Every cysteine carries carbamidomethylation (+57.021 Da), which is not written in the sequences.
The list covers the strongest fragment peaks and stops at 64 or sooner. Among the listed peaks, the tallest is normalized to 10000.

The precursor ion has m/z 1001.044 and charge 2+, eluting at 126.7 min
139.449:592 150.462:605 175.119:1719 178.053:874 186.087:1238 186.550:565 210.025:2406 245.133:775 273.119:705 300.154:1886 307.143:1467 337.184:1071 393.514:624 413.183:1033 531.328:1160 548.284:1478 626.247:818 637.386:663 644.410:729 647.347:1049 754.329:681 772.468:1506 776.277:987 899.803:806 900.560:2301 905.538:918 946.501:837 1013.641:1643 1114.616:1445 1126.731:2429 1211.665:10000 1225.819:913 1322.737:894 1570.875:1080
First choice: EGLMDDDVLLKQIVKER (highly likely, 90%)
Molecular formula: C86H149N23O29S
Calculated mass: 2000.0612 Da
Explained intensity: 36%
Bond coverage: 10 of 16
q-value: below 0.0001
Species: Leishmania tarentolae
Neutral mass: 2000.073 Da
Order taken from the database: E1-L3, V14-E16
Labelled peaks: y1 (175.12) | b3 (300.15) | b4-H2O (413.18) | y4 (531.33) | y5 (644.41) | y6 (772.47) | b7 (776.28) | y7 (900.56) | y8 (1013.64) | y9 (1126.73) | y10 (1225.82) | y13 (1570.88)
Apparently also in the isolation window: GQSEGTTQPPAWLVQLCK [z=2] - b2 (186.09) | b3 (273.12) | y2 (307.14) | y4 (548.28) | y9 (1114.62) | y10 (1211.67)

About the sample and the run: Species listed for the study: Leishmania tarentolae and Trypanosoma cruzi cruzi. Digestion enzyme: trypsin. The measurements used Q Exactive as the mass spectrometer and HCD for fragmentation.